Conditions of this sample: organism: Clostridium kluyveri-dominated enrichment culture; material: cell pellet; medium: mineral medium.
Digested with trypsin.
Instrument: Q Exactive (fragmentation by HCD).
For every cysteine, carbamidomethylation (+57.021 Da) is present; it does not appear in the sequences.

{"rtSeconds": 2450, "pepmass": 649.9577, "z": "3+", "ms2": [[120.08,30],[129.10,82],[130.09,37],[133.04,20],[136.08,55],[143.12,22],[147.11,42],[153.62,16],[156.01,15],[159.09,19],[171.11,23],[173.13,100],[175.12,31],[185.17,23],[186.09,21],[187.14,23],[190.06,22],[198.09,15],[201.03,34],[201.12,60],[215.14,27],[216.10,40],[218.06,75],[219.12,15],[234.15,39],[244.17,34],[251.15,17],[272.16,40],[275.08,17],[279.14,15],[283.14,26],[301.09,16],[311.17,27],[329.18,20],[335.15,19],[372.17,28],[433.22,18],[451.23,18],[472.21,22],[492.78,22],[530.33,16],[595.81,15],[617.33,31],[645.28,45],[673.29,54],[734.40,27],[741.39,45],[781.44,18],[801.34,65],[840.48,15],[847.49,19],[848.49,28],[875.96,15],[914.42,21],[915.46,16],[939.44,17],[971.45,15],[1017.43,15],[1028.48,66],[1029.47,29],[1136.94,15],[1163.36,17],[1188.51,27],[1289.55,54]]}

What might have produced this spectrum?
GCNTLITCGGIQSNHCR - confident

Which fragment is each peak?
133.04 [immonium C(cam)] | 175.12 [y1] | 190.06 [a2] | 218.06 [b2] | 275.08 [internal CGG] | 311.17 [internal NTL-H2O] | 329.18 [internal NTL] | 335.15 [y2] | 472.21 [y3] | 645.28 [y11++] | 673.29 [y5] | 801.34 [y6] | 914.42 [y7] | 971.45 [y8] | 1017.43 [b10-NH3] | 1028.48 [y9] | 1188.51 [y10] | 1289.55 [y11]

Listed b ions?
b2.

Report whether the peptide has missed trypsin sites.
Missed cleavages: none.

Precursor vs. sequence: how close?
With a calculated m/z of 649.9576, the error comes to +0.2 ppm.

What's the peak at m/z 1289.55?
The peak at m/z 1289.55 belongs to y11, i.e. the last 11 residues (TCGGIQSNHCR), charge 1+.